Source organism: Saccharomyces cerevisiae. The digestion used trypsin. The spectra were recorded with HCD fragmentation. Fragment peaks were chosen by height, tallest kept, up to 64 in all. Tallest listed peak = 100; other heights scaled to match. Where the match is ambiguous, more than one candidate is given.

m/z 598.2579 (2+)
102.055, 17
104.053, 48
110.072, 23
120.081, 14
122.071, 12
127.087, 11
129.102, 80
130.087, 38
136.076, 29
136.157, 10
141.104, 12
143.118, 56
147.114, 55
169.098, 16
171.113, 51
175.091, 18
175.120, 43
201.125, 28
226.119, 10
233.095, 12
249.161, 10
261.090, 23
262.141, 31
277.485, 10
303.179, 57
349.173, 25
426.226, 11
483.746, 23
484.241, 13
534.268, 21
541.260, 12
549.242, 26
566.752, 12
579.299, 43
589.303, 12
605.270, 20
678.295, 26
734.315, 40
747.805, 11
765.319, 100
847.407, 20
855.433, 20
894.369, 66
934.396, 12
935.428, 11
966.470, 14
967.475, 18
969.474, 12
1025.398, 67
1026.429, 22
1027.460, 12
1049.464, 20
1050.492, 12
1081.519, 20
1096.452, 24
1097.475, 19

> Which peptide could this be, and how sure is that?
VAMESEMDQR
Posterior probability: 99%

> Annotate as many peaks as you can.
[(102.06, "Imm-E"), (104.05, "Imm-M"), (143.12, "a2"), (171.11, "b2"), (175.12, "y1"), (303.18, "y2"), (549.24, "y4"), (678.30, "y5"), (765.32, "y6"), (894.37, "y7"), (1025.40, "y8"), (1096.45, "y9")]

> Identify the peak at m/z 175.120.
The m/z 175.120 peak is y1, meaning the last residue (R), charge 1+.

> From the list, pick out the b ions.
b2.

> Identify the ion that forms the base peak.
m/z 765.319 represents y6, namely the last 6 residues (SEMDQR), charge 1+.

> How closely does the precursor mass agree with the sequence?
Using the theoretical m/z of 598.2577, one obtains an error of +0.3 ppm.